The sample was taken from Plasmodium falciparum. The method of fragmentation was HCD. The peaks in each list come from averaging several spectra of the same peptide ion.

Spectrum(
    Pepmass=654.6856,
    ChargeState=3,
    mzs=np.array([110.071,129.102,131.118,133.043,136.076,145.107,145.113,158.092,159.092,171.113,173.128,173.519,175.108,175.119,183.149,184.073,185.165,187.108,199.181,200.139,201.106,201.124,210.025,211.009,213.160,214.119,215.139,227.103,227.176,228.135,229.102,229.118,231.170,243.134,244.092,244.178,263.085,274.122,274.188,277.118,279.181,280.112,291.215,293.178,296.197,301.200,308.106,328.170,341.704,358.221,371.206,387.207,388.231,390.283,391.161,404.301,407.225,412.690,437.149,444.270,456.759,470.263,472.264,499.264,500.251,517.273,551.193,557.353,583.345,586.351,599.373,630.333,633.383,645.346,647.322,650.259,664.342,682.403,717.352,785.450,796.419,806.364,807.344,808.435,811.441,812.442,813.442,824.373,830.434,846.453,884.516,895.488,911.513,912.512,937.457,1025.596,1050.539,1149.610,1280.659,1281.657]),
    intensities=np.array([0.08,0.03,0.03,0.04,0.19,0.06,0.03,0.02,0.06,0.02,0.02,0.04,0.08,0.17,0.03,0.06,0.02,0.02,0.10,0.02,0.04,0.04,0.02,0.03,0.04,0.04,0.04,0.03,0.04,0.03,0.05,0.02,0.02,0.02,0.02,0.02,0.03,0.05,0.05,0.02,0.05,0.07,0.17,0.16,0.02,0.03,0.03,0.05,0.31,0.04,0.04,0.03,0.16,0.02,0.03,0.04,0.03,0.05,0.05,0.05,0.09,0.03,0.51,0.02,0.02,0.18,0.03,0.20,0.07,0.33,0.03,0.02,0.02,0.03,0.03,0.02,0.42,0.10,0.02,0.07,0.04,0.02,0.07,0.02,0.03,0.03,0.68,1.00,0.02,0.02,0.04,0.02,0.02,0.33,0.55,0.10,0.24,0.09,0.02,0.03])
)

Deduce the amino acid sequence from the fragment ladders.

The precursor has m/z 654.6856 and charge 3+, which gives a neutral mass of 1961.035 Da.

In the y series, reading runs from the C-terminus and begins at water plus a proton (19.018):
y1 175.119: +156.101 = R
y2 274.188: +99.069 = V
y3 388.231: +114.043 = N
y4 517.273: +129.042 = E
y5 664.342: +147.069 = F
y ion 824.373: +160.031 = possibly C + G (order not shown)
y ion 937.457: +113.084 = L/I
y ion 1050.539: +113.082 = L/I
y ion 1149.610: +99.071 = V
y ion 1280.659: +131.049 = M
Mass difference, last y ion to MH+: 681.38 = a gap of unknown composition

b series, reading in from the N-terminus, initial value a proton (1.007):
b1 244.178: +243.171 = V with the terminal +144.10
b2 358.221: +114.043 = N
b3 472.264: +114.043 = N
b5 682.403: +210.139 = possibly L/I + P (order not shown)
b6 813.442: +131.039 = M
b7 912.512: +99.070 = V
b8 1025.596: +113.084 = L/I

Combined: [iTRAQ4plex]-VNN[gap 210.139]MVLL[gap 160.031]FENVR. These steps give only the mass of each gap. Read L as L or I.

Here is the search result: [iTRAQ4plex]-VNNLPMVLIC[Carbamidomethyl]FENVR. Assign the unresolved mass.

The gap of 210.139 is LP, calculated 210.137.
The gap of 160.031 is C[Carbamidomethyl], calculated 160.031.
The whole peptide comes to 1961.035 Da, against 1961.035 measured.

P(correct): 99%
Ion assignments:
imm. C(cam): 133.04
intact tag: 145.11
y1-NH3: 158.09
y1: 175.12
int. VL-CO: 185.17
int. LI-CO: 199.18
int. NL-CO: 200.14
int. PM-CO: 201.11
int. VL: 213.16
int. NV: 214.12
int. LI: 227.18
int. NL: 228.14
int. PM: 229.10
int. EN: 244.09
b1: 244.18
int. IC[Carbamidomethyl]: 274.12
y2: 274.19
int. FE: 277.12
int. C[Carbamidomethyl]F-CO: 280.11
int. C[Carbamidomethyl]F: 308.11
int. PMV: 328.17
b2: 358.22
y3-NH3: 371.21
int. LIC[Carbamidomethyl]: 387.21
y3: 388.23
int. FEN: 391.16
y6 2+: 412.69
int. C[Carbamidomethyl]FE: 437.15
a3: 444.27
b3: 472.26
y4-H2O: 499.26
y4-NH3: 500.25
y4: 517.27
int. C[Carbamidomethyl]FEN: 551.19
y5-NH3: 647.32
y5: 664.34
b5: 682.40
a6: 785.45
b6-NH3: 796.42
y6-H2O: 806.36
y6-NH3: 807.34
b6: 813.44
y6: 824.37
a7: 884.52
b7-NH3: 895.49
b7: 912.51
y7: 937.46
b8: 1025.60
y8: 1050.54
y9: 1149.61
y10: 1280.66
y10 13C: 1281.66